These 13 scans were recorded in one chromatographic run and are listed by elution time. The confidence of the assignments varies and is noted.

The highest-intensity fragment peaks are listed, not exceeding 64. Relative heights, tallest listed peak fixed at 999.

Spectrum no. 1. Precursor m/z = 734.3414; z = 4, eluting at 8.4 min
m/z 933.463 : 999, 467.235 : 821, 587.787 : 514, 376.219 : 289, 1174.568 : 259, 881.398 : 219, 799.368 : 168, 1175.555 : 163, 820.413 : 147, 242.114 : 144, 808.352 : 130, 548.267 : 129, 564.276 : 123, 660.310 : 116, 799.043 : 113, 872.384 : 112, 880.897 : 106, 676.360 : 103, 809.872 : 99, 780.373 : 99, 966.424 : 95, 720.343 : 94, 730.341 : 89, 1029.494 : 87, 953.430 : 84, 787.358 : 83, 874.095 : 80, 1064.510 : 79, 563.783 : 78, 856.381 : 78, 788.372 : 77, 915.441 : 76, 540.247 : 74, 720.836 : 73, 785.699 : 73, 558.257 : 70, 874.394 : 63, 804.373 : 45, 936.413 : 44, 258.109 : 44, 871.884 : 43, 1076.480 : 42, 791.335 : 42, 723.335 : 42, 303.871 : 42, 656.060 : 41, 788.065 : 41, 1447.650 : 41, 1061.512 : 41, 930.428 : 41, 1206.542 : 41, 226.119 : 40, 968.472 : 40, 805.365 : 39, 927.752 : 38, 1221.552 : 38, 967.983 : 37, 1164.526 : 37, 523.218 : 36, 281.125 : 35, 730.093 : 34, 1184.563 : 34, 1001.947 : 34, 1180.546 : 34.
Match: GPSGPQGP(ox)GGPP(ox)GP(ox)KGNSGEP(ox)GAP(ox)GSKGDTGAK [20%]; or GPSGPQGP(ox)GGP(ox)P(ox)GPKGNSGEP(ox)GAP(ox)GSKGDTGAK [5%]; or GPSGP(ox)QGPGGPP(ox)GP(ox)KGNSGEP(ox)GAP(ox)GSKGDTGAK [5%]
Peak identities, taking the likeliest candidate: 226.119 = int. PQ, 242.114 = b3, 258.109 = int. P(ox)GS, 281.125 = b4-H2O, 376.219 = y4, 467.235 = y10^2, 540.247 = y18^3, 548.267 = y6, 587.787 = y13^2, 676.360 = y7, 791.335 = b10-NH3, 804.373 = y27^3, 808.352 = b10, 809.872 = y18^2, 820.413 = y9, 871.884 = b20-H2O^2, 872.384 = b20-NH3^2, 880.897 = b20^2, 881.398 = b20^2 isotope, 933.463 = y10, 1061.512 = y12, 1174.568 = y13, 1447.650 = y16

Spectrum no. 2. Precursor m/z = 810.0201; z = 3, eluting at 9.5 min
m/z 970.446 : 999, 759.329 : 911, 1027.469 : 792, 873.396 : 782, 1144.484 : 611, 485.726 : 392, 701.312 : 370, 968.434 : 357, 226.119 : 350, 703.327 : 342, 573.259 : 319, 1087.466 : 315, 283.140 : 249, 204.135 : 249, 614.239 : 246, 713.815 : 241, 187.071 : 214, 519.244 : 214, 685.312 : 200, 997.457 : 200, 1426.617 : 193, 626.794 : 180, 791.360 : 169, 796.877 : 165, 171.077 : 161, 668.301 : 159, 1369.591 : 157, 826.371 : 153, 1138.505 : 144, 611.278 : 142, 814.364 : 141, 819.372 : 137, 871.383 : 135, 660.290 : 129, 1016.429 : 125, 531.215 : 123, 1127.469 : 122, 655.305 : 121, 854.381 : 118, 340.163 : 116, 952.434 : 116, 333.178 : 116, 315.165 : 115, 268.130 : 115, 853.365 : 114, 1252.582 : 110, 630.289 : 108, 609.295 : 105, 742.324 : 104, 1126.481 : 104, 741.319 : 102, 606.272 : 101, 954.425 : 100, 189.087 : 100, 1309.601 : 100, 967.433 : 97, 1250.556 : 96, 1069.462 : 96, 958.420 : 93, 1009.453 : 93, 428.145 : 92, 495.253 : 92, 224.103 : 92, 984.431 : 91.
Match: GESGNKGEP(ox)GSAGPQGP(ox)P(ox)GP(ox)SGEEGK [45%]; or GESGNKGEP(ox)GSAGP(ox)QGP(ox)P(ox)GPSGEEGK [25%]
Peak identities, taking the likeliest candidate: 187.071 = b2, 204.135 = y2, 226.119 = int. AGP, 283.140 = int. GPQ, 315.165 = y3-H2O, 333.178 = y3, 340.163 = int. GPQG, 428.145 = b5-NH3, 519.244 = y5, 573.259 = b6, 606.272 = y6, 630.289 = b7, 685.312 = b15^2, 701.312 = y7-H2O, 713.815 = b16^2, 741.319 = b8-H2O, 759.329 = b8, 826.371 = y18-H2O^2, 871.383 = y9-H2O, 984.431 = y10-H2O, 1016.429 = b11, 1069.462 = b12-H2O, 1087.466 = b12, 1126.481 = b13-H2O, 1127.469 = b13-NH3, 1144.484 = b13, 1369.591 = b15, 1426.617 = b16

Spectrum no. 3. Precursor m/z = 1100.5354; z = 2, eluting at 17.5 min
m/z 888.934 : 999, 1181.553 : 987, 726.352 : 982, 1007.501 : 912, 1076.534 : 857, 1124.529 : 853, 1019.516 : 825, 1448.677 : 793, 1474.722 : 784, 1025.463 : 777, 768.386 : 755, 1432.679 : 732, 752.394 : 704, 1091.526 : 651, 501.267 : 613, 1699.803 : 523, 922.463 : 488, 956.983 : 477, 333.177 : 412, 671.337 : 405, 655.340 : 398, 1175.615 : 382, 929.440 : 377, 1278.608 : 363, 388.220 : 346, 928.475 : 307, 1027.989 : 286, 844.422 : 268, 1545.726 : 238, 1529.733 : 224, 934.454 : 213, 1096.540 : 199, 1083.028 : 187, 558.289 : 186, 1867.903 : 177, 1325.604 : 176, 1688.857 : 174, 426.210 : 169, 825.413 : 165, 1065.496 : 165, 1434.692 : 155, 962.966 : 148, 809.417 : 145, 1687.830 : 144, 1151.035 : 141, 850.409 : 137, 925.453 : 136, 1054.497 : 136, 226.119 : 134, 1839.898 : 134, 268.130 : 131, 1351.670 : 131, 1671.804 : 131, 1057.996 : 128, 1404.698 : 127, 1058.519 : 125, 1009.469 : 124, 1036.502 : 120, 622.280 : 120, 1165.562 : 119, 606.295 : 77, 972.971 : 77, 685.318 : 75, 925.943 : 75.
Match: GETGPAGRP(ox)GEVGPP(ox)GPPGPAGEK [45%]; or GETGPAGRP(ox)GEVGPPGPP(ox)GPAGEK [30%]
Peak identities, taking the likeliest candidate: 226.119 = int. GPA, 268.130 = int. GPP(ox), 333.177 = y3, 501.267 = y5, 558.289 = y6, 655.340 = y7, 726.352 = b8, 752.394 = y8, 809.417 = y9, 844.422 = y18^2, 850.409 = b19^2, 922.463 = y10, 925.453 = b21-H2O^2, 925.943 = b21-NH3^2, 928.475 = y20^2, 934.454 = b21^2, 956.983 = y21^2, 962.966 = b22^2, 1007.501 = y22^2, 1019.516 = y11, 1025.463 = b11, 1058.519 = y12-H2O, 1076.534 = y12, 1091.526 = precursor-H2O^2, 1096.540 = a12, 1124.529 = b12, 1175.615 = y13, 1181.553 = b13, 1278.608 = b14, 1448.677 = b16, 1474.722 = y16, 1545.726 = b17, 1671.804 = a19, 1687.830 = y18, 1699.803 = b19, 1839.898 = a21, 1867.903 = b21

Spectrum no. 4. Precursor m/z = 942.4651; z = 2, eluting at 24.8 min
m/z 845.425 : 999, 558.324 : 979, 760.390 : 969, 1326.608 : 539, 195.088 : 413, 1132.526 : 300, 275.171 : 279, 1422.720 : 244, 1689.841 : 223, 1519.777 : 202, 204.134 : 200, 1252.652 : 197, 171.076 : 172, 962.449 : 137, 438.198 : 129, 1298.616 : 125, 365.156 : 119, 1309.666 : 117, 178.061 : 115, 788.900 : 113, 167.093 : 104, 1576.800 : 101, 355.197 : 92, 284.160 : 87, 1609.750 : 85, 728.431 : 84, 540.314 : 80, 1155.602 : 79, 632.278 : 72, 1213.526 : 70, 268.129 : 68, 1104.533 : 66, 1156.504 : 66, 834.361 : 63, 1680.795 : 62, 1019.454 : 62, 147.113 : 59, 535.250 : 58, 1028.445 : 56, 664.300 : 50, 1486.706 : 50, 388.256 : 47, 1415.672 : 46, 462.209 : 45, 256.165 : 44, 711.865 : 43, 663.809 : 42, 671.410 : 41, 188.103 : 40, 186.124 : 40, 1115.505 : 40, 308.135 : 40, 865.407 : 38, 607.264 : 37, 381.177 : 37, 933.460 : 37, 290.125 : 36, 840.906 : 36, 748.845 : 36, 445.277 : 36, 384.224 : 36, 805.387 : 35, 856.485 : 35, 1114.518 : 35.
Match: GHP(ox)GPP(ox)GPP(ox)GEQGLP(ox)GLAGK [75%]
Peak identities: 147.113 = y1, 167.093 = a2, 171.076 = int. P(ox)G, 186.124 = y2-H2O, 195.088 = b2, 204.134 = y2, 268.129 = int. P(ox)GP, 275.171 = y3, 284.160 = int. GLP(ox), 290.125 = b3-H2O, 308.135 = b3, 355.197 = int. P(ox)GLA, 365.156 = b4, 381.177 = int. P(ox)GPP(ox), 388.256 = y4, 438.198 = int. P(ox)GPP(ox)G, 445.277 = y5, 462.209 = b5, 535.250 = int. P(ox)GPP(ox)GP, 558.324 = y6, 607.264 = b13^2, 632.278 = b7, 663.809 = b14^2, 671.410 = y7, 711.865 = y15^2, 728.431 = y8, 748.845 = b16^2, 760.390 = y16^2, 788.900 = y17^2, 805.387 = b17^2, 840.906 = b18^2, 845.425 = y18^2, 856.485 = y9, 933.460 = precursor-H2O^2, 1028.445 = b11, 1155.602 = y12, 1156.504 = b12, 1213.526 = b13, 1252.652 = y13, 1298.616 = a14, 1309.666 = y14, 1326.608 = b14, 1422.720 = y15, 1519.777 = y16, 1576.800 = y17, 1609.750 = b17, 1680.795 = b18, 1689.841 = y18

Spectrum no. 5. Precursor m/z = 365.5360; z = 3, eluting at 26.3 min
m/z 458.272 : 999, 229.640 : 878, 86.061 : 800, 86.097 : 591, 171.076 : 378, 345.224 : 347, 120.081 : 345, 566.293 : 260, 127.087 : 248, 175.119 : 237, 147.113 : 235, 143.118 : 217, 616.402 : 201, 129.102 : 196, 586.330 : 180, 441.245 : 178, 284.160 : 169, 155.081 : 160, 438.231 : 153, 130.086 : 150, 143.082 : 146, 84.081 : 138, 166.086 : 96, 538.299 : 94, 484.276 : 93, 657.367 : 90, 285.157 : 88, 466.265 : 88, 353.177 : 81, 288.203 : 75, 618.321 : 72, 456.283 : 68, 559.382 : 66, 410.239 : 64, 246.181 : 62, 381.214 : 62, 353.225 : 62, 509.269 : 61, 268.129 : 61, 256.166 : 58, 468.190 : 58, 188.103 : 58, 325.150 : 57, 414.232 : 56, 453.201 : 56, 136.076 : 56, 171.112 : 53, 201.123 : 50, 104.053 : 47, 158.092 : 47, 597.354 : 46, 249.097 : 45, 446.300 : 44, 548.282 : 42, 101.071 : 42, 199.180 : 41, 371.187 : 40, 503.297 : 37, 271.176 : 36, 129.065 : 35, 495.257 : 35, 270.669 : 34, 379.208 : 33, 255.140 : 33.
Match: GPP(ox)GLAGAP(ox)GLR [70%]
Peak identities: 86.097 = Imm-L/I, 101.071 = int. AG-CO, 127.087 = a2, 129.065 = int. AG, 143.082 = int. P(ox)G-CO, 143.118 = int. GL-CO, 155.081 = b2, 158.092 = y1-NH3, 171.076 = int. P(ox)G, 171.112 = int. GL, 175.119 = y1, 229.640 = y4^2, 268.129 = b3, 271.176 = y2-NH3, 284.160 = int. P(ox)GL, 285.157 = y6-NH3^2, 288.203 = y2, 325.150 = b4, 345.224 = y3, 381.214 = int. PP(ox)GL, 410.239 = a5, 438.231 = b5, 441.245 = y4-NH3, 458.272 = y4, 509.269 = b6, 538.299 = a7, 548.282 = b7-H2O, 566.293 = b7, 586.330 = y6, 657.367 = y7

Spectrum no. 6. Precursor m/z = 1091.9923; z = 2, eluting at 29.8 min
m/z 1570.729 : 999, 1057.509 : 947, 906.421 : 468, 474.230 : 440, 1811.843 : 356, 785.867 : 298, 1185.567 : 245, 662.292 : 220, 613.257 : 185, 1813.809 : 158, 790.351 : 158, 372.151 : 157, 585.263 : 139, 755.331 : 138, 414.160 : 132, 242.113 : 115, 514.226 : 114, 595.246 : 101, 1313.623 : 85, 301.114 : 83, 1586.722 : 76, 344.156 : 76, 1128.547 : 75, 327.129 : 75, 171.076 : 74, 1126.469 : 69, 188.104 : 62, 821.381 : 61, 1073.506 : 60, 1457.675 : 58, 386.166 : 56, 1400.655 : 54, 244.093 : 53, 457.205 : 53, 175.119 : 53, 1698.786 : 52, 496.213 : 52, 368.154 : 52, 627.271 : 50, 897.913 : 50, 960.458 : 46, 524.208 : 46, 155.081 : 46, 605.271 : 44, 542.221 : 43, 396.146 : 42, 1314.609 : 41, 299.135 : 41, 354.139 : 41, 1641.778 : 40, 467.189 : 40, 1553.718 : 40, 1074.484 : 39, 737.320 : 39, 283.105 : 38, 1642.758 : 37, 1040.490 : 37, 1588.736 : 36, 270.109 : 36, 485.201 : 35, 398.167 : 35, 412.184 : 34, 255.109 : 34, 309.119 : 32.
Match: GDAGAP(ox)GAP(ox)GSQGAPGLQGMP(ox)GER [75%]
Peak identities: 155.081 = int. PG, 171.076 = int. P(ox)G, 175.119 = y1, 242.113 = int. GAP(ox), 244.093 = b3, 283.105 = b4-H2O, 299.135 = int. GAP(ox)G, 301.114 = b4, 344.156 = y3-NH3, 354.139 = b5-H2O, 372.151 = b5, 386.166 = int. P(ox)GSQ, 412.184 = int. P(ox)GAP(ox)G, 457.205 = y4-NH3, 467.189 = b6-H2O, 474.230 = y4, 485.201 = b6, 514.226 = a7, 524.208 = b7-H2O, 542.221 = b7, 585.263 = a8, 595.246 = b8-H2O, 605.271 = y5, 613.257 = b8, 662.292 = y6, 785.867 = y16^2, 790.351 = y7, 821.381 = y17^2, 897.913 = y19-NH3^2, 906.421 = y19^2, 960.458 = y9, 1040.490 = y10-NH3, 1057.509 = y10, 1126.469 = b14, 1128.547 = y11, 1185.567 = y12, 1313.623 = y13, 1400.655 = y14, 1457.675 = y15, 1570.729 = y16, 1641.778 = y17, 1698.786 = y18, 1811.843 = y19

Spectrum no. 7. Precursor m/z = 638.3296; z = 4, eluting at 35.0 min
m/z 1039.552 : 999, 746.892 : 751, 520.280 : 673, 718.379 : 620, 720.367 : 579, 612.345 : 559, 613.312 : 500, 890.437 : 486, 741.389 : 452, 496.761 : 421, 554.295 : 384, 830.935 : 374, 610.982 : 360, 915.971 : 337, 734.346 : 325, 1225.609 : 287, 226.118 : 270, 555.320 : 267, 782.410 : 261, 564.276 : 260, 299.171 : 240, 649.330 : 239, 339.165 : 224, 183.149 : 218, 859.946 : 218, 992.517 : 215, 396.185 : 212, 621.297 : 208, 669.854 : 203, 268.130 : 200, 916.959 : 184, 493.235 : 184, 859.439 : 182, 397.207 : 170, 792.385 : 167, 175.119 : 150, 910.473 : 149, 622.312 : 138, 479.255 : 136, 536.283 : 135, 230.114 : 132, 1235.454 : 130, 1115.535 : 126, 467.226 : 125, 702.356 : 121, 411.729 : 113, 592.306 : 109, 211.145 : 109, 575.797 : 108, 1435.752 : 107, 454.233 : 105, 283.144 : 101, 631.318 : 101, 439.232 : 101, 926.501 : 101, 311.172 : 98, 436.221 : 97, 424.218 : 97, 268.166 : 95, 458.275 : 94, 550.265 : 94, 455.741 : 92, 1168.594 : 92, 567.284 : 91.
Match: VGPP(ox)GPAGAP(ox)GPAGPLGEP(ox)GKEGPP(ox)GLR [70%]
Peak identities: 175.119 = y1, 183.149 = int. PL-CO, 211.145 = int. PL, 226.118 = int. GPA, 268.130 = int. GPP(ox), 268.166 = int. GPL, 299.171 = int. P(ox)GK, 339.165 = int. P(ox)GPA, 396.185 = int. P(ox)GPAG, 397.207 = int. PLGE, 424.218 = b5, 436.221 = int. PP(ox)GPA, 458.275 = y4, 467.226 = int. P(ox)GPAGA, 479.255 = y14^3, 520.280 = y10^2, 554.295 = y17^3, 555.320 = y5, 575.797 = y11-H2O^2, 592.306 = b7, 610.982 = y19^3, 612.345 = y6, 613.312 = y12^2, 631.318 = b8-H2O, 649.330 = b8, 669.854 = y13^2, 702.356 = b9-H2O, 718.379 = y14^2, 720.367 = b9, 741.389 = y7, 746.892 = y15^2, 782.410 = y16^2, 830.935 = y17^2, 859.439 = y18^2, 859.946 = y18^2 isotope, 890.437 = b11, 915.971 = y19^2, 926.501 = y9, 1039.552 = y10, 1168.594 = y11, 1225.609 = y12, 1435.752 = y14

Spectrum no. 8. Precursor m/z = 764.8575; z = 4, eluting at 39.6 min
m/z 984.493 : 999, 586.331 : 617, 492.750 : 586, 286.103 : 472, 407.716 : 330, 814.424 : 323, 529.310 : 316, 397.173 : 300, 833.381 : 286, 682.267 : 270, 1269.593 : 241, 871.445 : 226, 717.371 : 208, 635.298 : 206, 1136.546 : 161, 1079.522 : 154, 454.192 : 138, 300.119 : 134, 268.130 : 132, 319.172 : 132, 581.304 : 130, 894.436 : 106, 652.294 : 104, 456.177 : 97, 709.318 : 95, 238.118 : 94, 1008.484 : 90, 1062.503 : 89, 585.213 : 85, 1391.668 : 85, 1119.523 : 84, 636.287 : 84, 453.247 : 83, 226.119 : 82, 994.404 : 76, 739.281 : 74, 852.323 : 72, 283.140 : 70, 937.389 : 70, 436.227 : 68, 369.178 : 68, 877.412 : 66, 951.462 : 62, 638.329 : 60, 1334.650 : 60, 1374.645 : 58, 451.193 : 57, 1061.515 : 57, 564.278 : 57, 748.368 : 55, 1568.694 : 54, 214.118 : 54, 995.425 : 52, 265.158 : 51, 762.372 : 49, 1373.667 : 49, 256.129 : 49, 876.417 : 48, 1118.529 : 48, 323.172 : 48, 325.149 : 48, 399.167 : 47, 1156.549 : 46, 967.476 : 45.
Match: GPQGLQGQQGGAGPTGPP(ox)GEP(ox)GDP(ox)GPMGPIGSR [70%]
Peak identities: 226.119 = int. PQ, 238.118 = int. GPT-H2O, 256.129 = int. GPT, 265.158 = y5^2, 268.130 = int. GPP(ox), 283.140 = b3, 286.103 = int. P(ox)GD, 300.119 = int. P(ox)GE, 319.172 = y3, 325.149 = int. GPP(ox)G, 369.178 = int. TGPP(ox), 397.173 = int. PP(ox)GE, 399.167 = int. P(ox)GPM, 407.716 = y8^2, 436.227 = y9^2, 453.247 = b5, 492.750 = y10^2, 529.310 = y5, 564.278 = b6-NH3, 581.304 = b6, 585.213 = int. P(ox)GEP(ox)GD, 586.331 = y6, 635.298 = y13^2, 638.329 = b7, 717.371 = y7, 748.368 = b8-H2O, 814.424 = y8, 833.381 = y17^2, 871.445 = y9, 877.412 = b9-NH3, 894.436 = b9, 951.462 = b10, 984.493 = y10, 1008.484 = b11, 1061.515 = b12-H2O, 1062.503 = b12-NH3, 1079.522 = b12, 1118.529 = b13-H2O, 1119.523 = b13-NH3, 1136.546 = b13, 1156.549 = y12, 1269.593 = y13, 1334.650 = b15, 1373.667 = b16-H2O, 1374.645 = b16-NH3, 1391.668 = b16, 1568.694 = y16

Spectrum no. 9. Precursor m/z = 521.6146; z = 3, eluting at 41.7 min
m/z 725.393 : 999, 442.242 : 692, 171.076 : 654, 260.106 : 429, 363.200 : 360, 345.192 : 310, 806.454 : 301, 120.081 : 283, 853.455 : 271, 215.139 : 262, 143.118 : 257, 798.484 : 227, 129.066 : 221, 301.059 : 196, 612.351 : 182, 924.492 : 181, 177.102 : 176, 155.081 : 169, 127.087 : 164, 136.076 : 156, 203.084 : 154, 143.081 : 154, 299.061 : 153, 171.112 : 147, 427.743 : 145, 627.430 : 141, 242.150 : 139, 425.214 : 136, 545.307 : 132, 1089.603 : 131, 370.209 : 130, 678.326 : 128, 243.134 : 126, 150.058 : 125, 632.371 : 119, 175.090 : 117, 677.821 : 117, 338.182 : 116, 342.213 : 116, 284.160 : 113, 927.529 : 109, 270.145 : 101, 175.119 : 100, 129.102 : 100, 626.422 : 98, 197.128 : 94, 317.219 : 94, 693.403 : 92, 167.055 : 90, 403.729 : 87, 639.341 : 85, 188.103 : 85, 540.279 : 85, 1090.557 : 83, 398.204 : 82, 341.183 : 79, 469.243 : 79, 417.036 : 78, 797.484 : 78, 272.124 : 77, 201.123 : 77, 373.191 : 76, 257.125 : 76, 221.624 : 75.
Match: GAAGLP(ox)GVAGAP(ox)GLP(ox)GPR [55%]; or GAAGLP(ox)GVAGAP(ox)GLPGP(ox)R [20%]
Peak identities, taking the likeliest candidate: 129.066 = b2, 175.119 = y1, 221.624 = y4^2, 242.150 = int. AGL, 257.125 = b4, 270.145 = int. P(ox)GV, 284.160 = int. GLP(ox), 341.183 = int. GLP(ox)G, 342.213 = a5, 363.200 = y7^2, 370.209 = b5, 398.204 = int. P(ox)GVAG, 425.214 = y4-NH3, 442.242 = y4, 469.243 = int. P(ox)GVAGA, 540.279 = b7, 612.351 = y6, 639.341 = b8, 725.393 = y7, 853.455 = y9, 924.492 = y10

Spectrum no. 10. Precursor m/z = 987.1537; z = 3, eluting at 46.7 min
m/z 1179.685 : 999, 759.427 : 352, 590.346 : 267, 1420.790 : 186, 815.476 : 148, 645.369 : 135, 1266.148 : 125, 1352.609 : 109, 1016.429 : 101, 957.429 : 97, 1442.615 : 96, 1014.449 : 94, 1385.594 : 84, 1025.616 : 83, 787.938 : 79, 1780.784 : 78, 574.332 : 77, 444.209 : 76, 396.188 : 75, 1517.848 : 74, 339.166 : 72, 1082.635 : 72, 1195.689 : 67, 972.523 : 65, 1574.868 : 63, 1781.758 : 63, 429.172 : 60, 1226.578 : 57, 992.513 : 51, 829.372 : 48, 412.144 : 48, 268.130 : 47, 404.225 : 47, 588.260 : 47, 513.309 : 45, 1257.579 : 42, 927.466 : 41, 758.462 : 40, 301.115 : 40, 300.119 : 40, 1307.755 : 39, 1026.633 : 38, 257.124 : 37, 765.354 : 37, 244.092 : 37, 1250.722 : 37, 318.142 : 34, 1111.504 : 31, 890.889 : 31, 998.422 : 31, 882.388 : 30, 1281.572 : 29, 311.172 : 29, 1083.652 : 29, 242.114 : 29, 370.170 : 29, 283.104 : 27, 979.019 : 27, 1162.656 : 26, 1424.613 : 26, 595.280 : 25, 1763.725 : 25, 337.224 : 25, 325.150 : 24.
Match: no reliable match

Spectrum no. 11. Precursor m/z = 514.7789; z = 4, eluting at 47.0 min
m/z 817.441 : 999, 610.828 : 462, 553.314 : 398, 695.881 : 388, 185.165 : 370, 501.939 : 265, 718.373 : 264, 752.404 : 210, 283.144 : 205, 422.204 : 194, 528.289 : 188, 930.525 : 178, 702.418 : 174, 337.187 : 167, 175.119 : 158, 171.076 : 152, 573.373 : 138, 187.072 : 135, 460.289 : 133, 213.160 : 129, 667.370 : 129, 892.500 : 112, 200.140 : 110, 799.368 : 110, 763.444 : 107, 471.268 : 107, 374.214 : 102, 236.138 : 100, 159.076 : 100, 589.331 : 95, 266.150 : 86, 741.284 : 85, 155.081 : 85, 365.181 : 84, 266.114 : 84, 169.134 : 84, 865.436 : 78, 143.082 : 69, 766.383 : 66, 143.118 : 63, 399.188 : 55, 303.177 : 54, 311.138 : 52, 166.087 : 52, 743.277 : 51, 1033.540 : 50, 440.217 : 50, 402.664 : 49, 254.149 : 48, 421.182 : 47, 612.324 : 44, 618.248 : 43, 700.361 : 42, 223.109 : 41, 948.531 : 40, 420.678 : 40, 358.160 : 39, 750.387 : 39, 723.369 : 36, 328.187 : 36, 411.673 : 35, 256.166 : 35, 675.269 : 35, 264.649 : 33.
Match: unknown

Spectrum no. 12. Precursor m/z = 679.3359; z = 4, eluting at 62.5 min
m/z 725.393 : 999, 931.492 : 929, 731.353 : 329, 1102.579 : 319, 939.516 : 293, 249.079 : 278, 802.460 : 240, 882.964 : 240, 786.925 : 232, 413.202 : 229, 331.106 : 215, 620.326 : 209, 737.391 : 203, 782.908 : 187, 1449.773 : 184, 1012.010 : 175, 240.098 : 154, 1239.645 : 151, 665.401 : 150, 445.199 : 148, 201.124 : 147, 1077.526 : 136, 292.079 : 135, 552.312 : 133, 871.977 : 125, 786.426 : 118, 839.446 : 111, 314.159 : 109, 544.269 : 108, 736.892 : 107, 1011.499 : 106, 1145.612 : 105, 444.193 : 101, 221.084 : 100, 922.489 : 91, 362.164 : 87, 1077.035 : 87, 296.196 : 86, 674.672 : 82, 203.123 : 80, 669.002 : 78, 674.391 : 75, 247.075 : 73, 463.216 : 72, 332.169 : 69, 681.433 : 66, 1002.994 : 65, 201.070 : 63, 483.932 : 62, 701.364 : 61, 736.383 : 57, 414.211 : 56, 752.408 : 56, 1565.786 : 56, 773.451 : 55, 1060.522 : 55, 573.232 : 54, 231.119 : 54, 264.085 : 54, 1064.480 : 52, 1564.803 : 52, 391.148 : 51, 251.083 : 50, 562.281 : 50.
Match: MN(deam)LTVMC(cam)PSIDPLHYHHLTYIR picked at isotope +2 [90%]
Modified residues: deamidation on N2 and carbamidomethylation on C7 | Chemical formula: C121H186N32O33S3
Peak identities: 201.124 = int. TV, 203.123 = int. VM-CO, 231.119 = int. VM, 247.075 = b2, 264.085 = int. MC(cam)-CO, 292.079 = int. MC(cam), 332.169 = a3, 391.148 = int. VMC(cam), 413.202 = int. PSID, 414.211 = int. LHY, 483.932 = y11^3, 552.312 = y4, 620.326 = y9^2, 665.401 = y5, 674.672 = y16^3, 725.393 = y11^2, 782.908 = y12^2, 802.460 = y6, 839.446 = y13^2, 882.964 = y14^2, 922.489 = y7-NH3, 931.492 = y15^2, 939.516 = y7, 1002.994 = y16-NH3^2, 1011.499 = y16^2, 1077.035 = y17^2, 1102.579 = y8, 1239.645 = y9, 1449.773 = y11, 1564.803 = y12

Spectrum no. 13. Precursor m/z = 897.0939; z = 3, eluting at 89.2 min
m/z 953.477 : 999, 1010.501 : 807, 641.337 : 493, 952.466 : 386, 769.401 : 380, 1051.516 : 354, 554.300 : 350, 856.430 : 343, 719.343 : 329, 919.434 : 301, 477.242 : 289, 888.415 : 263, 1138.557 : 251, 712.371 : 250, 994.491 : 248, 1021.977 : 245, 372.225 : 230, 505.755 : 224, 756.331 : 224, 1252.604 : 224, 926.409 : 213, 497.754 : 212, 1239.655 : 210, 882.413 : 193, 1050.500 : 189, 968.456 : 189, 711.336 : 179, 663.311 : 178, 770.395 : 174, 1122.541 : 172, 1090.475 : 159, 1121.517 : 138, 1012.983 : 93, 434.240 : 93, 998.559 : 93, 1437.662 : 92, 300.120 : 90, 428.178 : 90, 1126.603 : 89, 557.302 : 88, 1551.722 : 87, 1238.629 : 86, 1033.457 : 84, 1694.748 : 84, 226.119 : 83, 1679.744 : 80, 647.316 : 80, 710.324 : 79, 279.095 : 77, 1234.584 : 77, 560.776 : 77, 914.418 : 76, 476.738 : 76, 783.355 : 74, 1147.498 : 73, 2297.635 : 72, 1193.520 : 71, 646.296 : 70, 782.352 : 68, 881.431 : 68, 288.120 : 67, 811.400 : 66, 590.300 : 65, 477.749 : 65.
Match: GFSGLQGPP(ox)GPPGSP(ox)GEQGPSGASGPAGPR [30%]; or GFSGLQGPPGPP(ox)GSP(ox)GEQGPSGASGPAGPR [5%]
Peak identities, taking the likeliest candidate: 226.119 = int. GPA, 300.120 = int. P(ox)GE, 428.178 = int. P(ox)GEQ, 477.242 = y11^2, 505.755 = y12^2, 554.300 = y6, 560.776 = y13-H2O^2, 590.300 = b6, 641.337 = y7, 647.316 = b7, 710.324 = y16-H2O^2, 712.371 = y8, 719.343 = y16^2, 769.401 = y9, 782.352 = y18-H2O^2, 856.430 = y10, 888.415 = y20^2, 953.477 = y11, 1010.501 = y12, 1012.983 = y23-H2O^2, 1021.977 = y23^2, 1050.500 = y24^2, 1121.517 = y13-NH3, 1138.557 = y13, 1234.584 = b14-H2O, 1252.604 = b14, 1437.662 = y16, 1551.722 = b17, 1679.744 = b18

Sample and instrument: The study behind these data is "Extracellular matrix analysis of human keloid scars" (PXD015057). In terms of species, the sample is from Homo sapiens. Discovery proteomics comparing the extracellular matrix of keloid dermis with normal scar and normal skin dermis, to describe qualitative matrix differences in pathological scarring. Each tissue was sequentially extracted, and the salt-soluble (NaCl) and integral guanidine-soluble (GuHCl) fractions were analysed separately. Conditions of this sample: material: dermis (de-epithelialized skin); extract: 4 M guanidine hydrochloride (integral ECM fraction). The proteins underwent trypsin digestion. Spectra were acquired on Q Exactive.